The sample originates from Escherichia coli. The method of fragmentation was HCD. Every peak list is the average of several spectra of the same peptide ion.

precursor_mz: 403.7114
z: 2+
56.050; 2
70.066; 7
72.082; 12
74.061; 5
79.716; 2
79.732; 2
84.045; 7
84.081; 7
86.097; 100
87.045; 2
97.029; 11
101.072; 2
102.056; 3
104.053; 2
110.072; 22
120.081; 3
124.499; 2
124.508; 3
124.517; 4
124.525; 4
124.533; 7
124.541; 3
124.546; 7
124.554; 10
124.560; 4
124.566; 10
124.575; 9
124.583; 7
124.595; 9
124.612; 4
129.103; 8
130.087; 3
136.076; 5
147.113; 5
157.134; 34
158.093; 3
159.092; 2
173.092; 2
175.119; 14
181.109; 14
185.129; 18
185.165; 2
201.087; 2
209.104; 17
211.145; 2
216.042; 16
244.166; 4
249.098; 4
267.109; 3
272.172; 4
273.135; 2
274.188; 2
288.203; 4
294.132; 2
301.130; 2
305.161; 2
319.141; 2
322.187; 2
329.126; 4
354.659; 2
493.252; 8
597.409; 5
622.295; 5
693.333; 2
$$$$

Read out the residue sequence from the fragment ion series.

From precursor m/z 403.7114 and charge 2+, the neutral mass comes to 805.408 Da.

y ladder (C-terminus first), start = water + proton (19.018):
y1 175.119: +156.101 = R
y2 322.187: +147.068 = F
y4 493.252: +171.065 = perhaps G + N (order unknown)
y5 622.295: +129.043 = E
y6 693.333: +71.038 = A
Between the last y ion and the whole peptide (MH+): 113.08 = L/I

Together the steps give LAE<gap 171.065>FR, with each open stretch written as its mass. Mass does not tell L from I, so L stands for either.

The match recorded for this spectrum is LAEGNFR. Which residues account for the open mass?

171.065 Da is GN, whose residues add up to 171.064.
Calculated mass 805.408 Da; observed 805.408 Da.

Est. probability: 0.99
Explained peaks: 84.045 [imm(E-H2O)] | 86.097 [imm(L/I)] | 102.056 [imm(E)] | 120.081 [imm(F)] | 157.134 [a2+] | 158.093 [y1-NH3+] | 173.092 [internal-AE-CO] | 175.119 [y1+] | 185.129 [b2+] | 201.087 [internal-AE] | 305.161 [y2-NH3+] | 319.141 [internal-GNF] | 322.187 [y2+] | 493.252 [y4+] | 622.295 [y5+] | 693.333 [y6+]